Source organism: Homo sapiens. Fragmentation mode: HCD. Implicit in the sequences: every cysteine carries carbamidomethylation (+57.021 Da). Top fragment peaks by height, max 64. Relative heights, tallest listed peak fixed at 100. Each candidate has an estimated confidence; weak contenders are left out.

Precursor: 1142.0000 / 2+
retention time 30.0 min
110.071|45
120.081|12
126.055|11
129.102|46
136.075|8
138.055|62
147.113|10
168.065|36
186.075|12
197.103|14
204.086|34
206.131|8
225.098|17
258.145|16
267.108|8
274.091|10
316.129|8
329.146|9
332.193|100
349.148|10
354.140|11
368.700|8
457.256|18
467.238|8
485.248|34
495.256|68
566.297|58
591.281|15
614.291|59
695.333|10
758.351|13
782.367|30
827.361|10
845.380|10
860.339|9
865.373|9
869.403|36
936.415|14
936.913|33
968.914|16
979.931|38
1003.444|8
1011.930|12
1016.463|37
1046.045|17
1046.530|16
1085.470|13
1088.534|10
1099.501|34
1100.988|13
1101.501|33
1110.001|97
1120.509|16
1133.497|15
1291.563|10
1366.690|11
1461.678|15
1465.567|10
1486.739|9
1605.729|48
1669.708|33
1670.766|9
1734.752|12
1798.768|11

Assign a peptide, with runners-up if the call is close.
LFSHEGSSFQM[Oxidation]FSSEAYGQK
Chance of being right: 0.99
Alternative assignments: none

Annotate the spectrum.
110.071  Imm-H
120.081  Imm-F
129.102  y1-H2O
136.075  Imm-Y
147.113  y1
197.103  SH-CO internal
225.098  SH internal
258.145  y2-NH3
267.108  HE internal
332.193  y3
349.148  YGQ internal
354.140  SHE internal
457.256  a4
467.238  b4-H2O
485.248  b4
495.256  y4
566.297  y5
614.291  b5
695.333  y6
758.351  b7
782.367  y7
827.361  b8-H2O
845.380  b8
869.403  y8
979.931  y18-CH4SO++
1011.930  y18++
1016.463  y9
1085.470  y19++
1099.501  y10-CH4SO
1110.001  precursor-CH4SO++
1120.509  b10
1133.497  precursor-NH3++
1291.563  y11
1605.729  y15-CH4SO
1669.708  y15
1734.752  y16-CH4SO
1798.768  y16

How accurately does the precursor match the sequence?
The error is -4.2 ppm, given a calculated m/z of 1142.0048.